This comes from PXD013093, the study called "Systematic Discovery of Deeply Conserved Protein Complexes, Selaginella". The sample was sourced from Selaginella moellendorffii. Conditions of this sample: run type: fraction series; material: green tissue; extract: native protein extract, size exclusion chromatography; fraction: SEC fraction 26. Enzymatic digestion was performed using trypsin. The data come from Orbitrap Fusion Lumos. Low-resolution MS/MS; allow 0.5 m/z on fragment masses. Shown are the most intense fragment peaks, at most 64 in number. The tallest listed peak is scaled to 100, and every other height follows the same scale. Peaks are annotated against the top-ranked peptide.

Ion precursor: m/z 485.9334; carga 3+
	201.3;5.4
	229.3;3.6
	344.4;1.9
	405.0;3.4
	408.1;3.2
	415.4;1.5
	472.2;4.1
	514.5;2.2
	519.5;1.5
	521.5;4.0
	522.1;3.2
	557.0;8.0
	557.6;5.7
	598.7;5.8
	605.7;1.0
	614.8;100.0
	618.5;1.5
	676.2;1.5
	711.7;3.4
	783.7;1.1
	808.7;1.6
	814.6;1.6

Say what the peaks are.
618.5	y5
814.6	y7
408.1	y7++
472.2	y8++
521.5	y9++
557.0	y10++
614.8	y11++
229.3	b2
344.4	b3
415.4	b4
514.5	b5

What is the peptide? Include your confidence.
DLDAVKPVVDWAK [high, 99%]

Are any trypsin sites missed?
Count: 0.

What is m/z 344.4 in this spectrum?
The ion at m/z 344.4 is b3, corresponding to the first 3 residues (DLD), charge 1+.